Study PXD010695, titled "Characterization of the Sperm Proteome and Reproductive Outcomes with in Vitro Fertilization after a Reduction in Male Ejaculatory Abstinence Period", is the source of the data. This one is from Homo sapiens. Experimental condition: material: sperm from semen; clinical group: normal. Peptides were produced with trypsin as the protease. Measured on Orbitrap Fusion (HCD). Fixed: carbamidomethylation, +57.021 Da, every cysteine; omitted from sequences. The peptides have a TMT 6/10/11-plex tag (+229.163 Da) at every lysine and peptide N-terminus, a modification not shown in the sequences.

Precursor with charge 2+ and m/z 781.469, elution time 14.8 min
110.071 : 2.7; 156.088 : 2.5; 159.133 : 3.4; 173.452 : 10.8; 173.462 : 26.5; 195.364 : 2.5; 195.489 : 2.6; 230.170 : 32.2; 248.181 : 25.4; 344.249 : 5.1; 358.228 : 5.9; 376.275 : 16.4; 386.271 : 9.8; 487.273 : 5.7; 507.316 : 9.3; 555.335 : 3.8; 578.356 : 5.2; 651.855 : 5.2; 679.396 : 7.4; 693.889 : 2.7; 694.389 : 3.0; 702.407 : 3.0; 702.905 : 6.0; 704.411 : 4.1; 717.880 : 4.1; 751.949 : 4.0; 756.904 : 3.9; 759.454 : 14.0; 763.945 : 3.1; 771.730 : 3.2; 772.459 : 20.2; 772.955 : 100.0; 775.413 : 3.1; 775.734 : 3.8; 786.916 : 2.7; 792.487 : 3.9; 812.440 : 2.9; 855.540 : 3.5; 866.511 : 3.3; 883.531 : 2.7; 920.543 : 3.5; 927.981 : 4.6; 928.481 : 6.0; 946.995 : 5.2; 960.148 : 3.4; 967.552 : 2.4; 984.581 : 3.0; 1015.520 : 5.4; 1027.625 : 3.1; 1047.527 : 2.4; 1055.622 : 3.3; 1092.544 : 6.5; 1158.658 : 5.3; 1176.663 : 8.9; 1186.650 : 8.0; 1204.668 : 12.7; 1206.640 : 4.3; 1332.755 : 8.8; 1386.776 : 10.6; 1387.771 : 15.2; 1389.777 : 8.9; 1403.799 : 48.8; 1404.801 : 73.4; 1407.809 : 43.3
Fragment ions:
ion	m/z
y1 +K	376.275
y2 +M	507.316
y3 +A	578.356
y4 +T	679.396
y5 +L	792.487
y6 +Q	920.543
y8 +QQ	1176.663
b1 +R	386.271
b5	883.531
b6 +T	984.581
b7 +A	1055.622
b8 +M	1186.650
y8-H2O	1158.658
b5-NH3	866.511
b6-NH3	967.552
a5	855.540
a7	1027.625
precursor-H2O(2+)	772.459
precursor-NH3(2+)	772.955
tag ion	230.170
ID: RQQQLTAMK 99%
Modifications: only the fixed ones | Calculated monoisotopic mass: 1560.9176 Da | Cleavages seen: 7 of 8 | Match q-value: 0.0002